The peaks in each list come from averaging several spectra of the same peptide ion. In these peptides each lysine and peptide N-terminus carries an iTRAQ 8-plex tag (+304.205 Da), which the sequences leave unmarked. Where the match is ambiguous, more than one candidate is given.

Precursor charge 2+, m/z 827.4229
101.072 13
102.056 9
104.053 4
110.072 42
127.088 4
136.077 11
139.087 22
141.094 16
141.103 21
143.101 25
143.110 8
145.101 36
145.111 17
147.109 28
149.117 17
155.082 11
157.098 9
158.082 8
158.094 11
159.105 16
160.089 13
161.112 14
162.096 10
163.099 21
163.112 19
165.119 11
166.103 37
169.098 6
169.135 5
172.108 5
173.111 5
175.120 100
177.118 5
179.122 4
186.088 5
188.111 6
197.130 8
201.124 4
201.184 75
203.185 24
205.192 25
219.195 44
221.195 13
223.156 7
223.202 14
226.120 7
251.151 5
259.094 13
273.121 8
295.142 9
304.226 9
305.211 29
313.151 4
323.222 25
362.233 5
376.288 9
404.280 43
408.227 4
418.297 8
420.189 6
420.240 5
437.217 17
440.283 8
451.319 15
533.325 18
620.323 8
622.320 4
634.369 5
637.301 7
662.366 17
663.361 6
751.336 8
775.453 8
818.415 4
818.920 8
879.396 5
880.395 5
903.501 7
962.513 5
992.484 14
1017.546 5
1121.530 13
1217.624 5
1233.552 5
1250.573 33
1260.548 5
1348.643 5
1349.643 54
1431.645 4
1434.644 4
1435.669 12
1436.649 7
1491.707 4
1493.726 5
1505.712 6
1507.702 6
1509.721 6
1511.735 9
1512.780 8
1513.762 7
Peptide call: VEELQNAEFDR [0.99]
Theoretical neutral mass: 1652.8313 Da; Matched intensity: 30%; Backbone bonds with an ion: 8 of 10; From protein: ATP-binding protein Uup (uup, P43672); Location: 251-261; Order not shown by the fragments: A7-E8, F9-D10
Ions assigned: [(175.12, "y1"), (404.28, "b1"), (1250.57, "y10"), (305.21, "tag ion"), (533.33, "b2"), (437.22, "y3"), (662.37, "b3"), (992.48, "y8"), (1121.53, "y9"), (101.07, "imm Q"), (158.09, "y1-17"), (102.06, "imm E"), (376.29, "a1"), (818.92, "precursor-17^2"), (273.12, "y2-17"), (775.45, "b4"), (751.34, "y6"), (903.50, "b5"), (637.30, "y5"), (420.19, "y3-17"), (663.36, "b3 M+1"), (1217.62, "b8"), (1017.55, "b6"), (634.37, "a3"), (1233.55, "y10-17"), (880.40, "y7 M+1"), (879.40, "y7"), (818.42, "precursor-18^2")]

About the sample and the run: In terms of species, the sample is from Escherichia coli. MS/MS fragmentation: HCD.